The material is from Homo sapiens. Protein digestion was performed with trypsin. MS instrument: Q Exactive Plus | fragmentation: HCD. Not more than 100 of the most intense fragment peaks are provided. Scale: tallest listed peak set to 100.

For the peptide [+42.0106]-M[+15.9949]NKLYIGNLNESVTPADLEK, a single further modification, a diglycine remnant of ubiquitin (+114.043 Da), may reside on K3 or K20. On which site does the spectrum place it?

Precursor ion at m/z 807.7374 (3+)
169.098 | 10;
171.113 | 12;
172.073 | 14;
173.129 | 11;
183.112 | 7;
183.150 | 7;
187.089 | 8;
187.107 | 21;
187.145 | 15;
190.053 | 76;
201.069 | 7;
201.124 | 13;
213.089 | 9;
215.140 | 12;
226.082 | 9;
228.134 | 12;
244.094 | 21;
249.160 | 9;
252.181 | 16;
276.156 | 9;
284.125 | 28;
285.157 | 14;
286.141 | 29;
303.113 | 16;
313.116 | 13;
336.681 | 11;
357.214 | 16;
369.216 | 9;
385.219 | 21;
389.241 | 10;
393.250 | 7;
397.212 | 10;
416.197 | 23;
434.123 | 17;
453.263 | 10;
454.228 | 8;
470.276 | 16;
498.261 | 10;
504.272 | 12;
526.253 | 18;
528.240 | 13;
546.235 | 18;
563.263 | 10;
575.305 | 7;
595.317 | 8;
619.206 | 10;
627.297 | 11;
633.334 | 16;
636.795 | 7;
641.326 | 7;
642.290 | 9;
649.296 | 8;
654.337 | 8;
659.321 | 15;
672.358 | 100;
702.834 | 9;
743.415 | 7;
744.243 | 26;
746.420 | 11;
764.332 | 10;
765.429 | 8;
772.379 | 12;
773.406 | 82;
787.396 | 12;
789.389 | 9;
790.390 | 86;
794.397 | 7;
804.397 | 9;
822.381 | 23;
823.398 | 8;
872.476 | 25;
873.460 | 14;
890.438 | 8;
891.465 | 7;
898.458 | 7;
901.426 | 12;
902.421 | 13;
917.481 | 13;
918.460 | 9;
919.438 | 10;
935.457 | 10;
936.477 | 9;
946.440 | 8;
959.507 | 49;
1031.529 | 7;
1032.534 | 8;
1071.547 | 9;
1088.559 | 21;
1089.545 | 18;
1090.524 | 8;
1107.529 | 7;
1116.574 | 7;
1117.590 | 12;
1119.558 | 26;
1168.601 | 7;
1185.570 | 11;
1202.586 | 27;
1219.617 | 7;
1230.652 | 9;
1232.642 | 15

Ion(s) y6 at 672.358, y7 at 773.406 and y9 at 959.507: match for K3, no match for K20. The answer is K3, corresponding to [+42.0106]-M[+15.9949]NK[+114.0429]LYIGNLNESVTPADLEK.

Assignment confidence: firm, 99%
Matched peaks: 672.36 -> y6 | 773.41 -> y7 | 190.05 -> b1 | 959.51 -> y9 | 284.13 -> PAD internal | 1202.59 -> y11 | 872.48 -> y8 | 822.38 -> b5 | 1088.56 -> y10 | 526.25 -> PADLE internal | 546.24 -> b3 | 470.28 -> NK[+114.0429]L internal | 633.33 -> NK[+114.0429]LY internal | 659.32 -> b4 | 285.16 -> IGN internal | 504.27 -> y4 | 336.68 -> y6 2+ | 1185.57 -> y11-NH3 | 389.24 -> y3 | 397.21 -> PADL internal | 276.16 -> y2 | 642.29 -> b4-NH3 | 369.22 -> VTPA internal | 595.32 -> b4-CH4SO | 1219.62 -> b9 | 1116.57 -> y19 2+ | 575.31 -> y5